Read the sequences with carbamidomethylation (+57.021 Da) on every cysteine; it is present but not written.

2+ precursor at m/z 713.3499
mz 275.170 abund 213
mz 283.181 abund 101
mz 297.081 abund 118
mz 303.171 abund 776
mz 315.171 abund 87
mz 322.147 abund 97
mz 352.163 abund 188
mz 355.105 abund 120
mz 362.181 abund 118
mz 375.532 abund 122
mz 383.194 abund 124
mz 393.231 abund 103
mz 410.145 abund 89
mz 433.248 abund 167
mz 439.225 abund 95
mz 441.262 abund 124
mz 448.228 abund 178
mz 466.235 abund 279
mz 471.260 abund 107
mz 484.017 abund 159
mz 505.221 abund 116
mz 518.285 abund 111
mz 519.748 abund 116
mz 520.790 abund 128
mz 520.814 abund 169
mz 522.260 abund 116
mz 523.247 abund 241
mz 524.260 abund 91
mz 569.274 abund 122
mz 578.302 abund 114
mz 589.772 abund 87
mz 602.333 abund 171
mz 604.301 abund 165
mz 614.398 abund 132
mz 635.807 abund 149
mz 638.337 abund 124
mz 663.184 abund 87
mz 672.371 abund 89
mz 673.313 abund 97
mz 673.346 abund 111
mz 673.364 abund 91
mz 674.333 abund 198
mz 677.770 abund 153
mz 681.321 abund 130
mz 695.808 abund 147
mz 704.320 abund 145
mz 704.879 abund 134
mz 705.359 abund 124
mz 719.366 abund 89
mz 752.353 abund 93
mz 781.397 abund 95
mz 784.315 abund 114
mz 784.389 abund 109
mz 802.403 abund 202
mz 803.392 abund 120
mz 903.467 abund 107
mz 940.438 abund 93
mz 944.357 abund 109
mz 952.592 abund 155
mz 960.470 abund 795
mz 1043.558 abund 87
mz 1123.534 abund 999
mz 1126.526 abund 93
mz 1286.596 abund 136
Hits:
1. (+26)-IYYGTEAQIGER - probable, 90%
Calculated monoisotopic mass: 1424.6936 Da; Error: -5.9 ppm; Explained intensity: 39%; Backbone bonds with an ion: 7 of 11; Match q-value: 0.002; Source protein: Protein-glutamine gamma-glutamyltransferase K (TGM1, P22735); Position in protein: 275-286; Organism: Homo sapiens; Neutral mass: 1424.685 Da; Residues whose order the peaks leave open: Q8-R12
Peak identities: y5 = 602.333; y6 +A = 673.364; y7 +E = 802.403; y8 +T = 903.467; y9 +G = 960.470; y10 +Y = 1123.534; y11 +Y = 1286.596; b2 +(+26)-IY = 303.171; b3 +Y = 466.235; b4 +G = 523.247; y7-H2O = 784.389; b3-H2O = 448.228

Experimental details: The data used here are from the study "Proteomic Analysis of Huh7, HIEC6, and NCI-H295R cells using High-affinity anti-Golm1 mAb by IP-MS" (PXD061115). Taxon: Homo sapiens. Experimental condition: strain: HIEC-6; treatment: anti-Golm1 (GP73) antibody pull-down; extract: immunoprecipitation. Digestion protease: trypsin. Instrument for these spectra: Bruker Daltonics timsTOF series.